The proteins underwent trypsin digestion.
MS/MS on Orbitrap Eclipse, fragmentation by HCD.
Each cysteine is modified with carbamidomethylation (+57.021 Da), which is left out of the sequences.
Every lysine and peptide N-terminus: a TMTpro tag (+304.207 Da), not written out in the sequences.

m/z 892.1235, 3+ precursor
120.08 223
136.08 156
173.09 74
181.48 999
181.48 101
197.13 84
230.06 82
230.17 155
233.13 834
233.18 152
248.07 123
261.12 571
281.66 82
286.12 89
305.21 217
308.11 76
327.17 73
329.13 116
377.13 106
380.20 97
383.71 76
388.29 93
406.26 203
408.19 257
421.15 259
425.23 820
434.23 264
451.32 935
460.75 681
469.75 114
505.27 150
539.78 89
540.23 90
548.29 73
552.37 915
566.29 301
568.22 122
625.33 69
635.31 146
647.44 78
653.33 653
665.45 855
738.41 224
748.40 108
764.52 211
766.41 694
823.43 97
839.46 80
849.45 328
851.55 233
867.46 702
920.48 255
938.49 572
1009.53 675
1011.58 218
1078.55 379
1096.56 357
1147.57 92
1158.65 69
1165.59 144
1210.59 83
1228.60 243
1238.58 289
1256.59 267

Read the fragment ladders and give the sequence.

Neutral precursor mass: 2673.349 Da, from m/z 892.1235 at charge 3+.

From the C-terminus, the y series, with water plus one proton (19.018) as its origin:
y1 451.32: +432.30 = K(+304.21)
y2 552.37: +101.05 = T
y3 665.45: +113.08 = L/I
y4 764.52: +99.07 = V
y5 851.55: +87.03 = S
y6 1011.58: +160.03 = C(+57.02)
y7 1158.65: +147.07 = F
What remains between the final y ion and the whole peptide (MH+)? 1515.71 = a stretch of undetermined residues

b series, read from the N-terminus, beginning at a proton (1.007):
b1 406.26: +405.25 = T with the terminal +304.21
b2 566.29: +160.03 = C(+57.02)
b3 653.33: +87.04 = S
b4 766.41: +113.08 = L/I
b5 867.46: +101.05 = T
b6 938.49: +71.03 = A
b7 1009.53: +71.04 = A
b8 1096.56: +87.03 = S
b9 1256.59: +160.03 = C(+57.02)

b 1256.59 plus y 1158.65 differs from the neutral mass plus two protons by 260.12 = possibly L/I + M(+15.99), or P + Y (order not shown)

The steps fix TCSLTAASC(260.12 Da)FCSVLTK, where a mass stands for residues that they leave open. Any L could be I.

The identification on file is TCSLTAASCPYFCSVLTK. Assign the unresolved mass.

- PY: calculated 260.116, observed 260.12
Calculated mass 2673.346 Da; observed 2673.349 Da.

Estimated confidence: 0.99
Peaks accounted for:
- y1, 451.32
- y2, 552.37
- y3, 665.45
- y4, 764.52
- y5, 851.55
- y6, 1011.58
- y7, 1158.65
- b1, 406.26
- b2, 566.29
- b3, 653.33
- b4, 766.41
- b5, 867.46
- b6, 938.49
- b7, 1009.53
- b8, 1096.56
- b9, 1256.59
- y3-H2O, 647.44
- b3-H2O, 635.31
- b4-H2O, 748.40
- b5-H2O, 849.45
- b6-H2O, 920.48
- b8-H2O, 1078.55
- b9-H2O, 1238.58
- a3, 625.33
- a4, 738.41
- a5, 839.46
- a9, 1228.60
- int. TA, 173.09
- int. CS-H2O, 230.06
- int. PY-CO, 233.13
- int. CS, 248.07
- int. PY, 261.12
- int. FC, 308.11
- int. PYF, 408.19
- int. CPY, 421.15
- int. CPYF, 568.22
- imm F, 120.08
- imm Y, 136.08
- tag ion, 305.21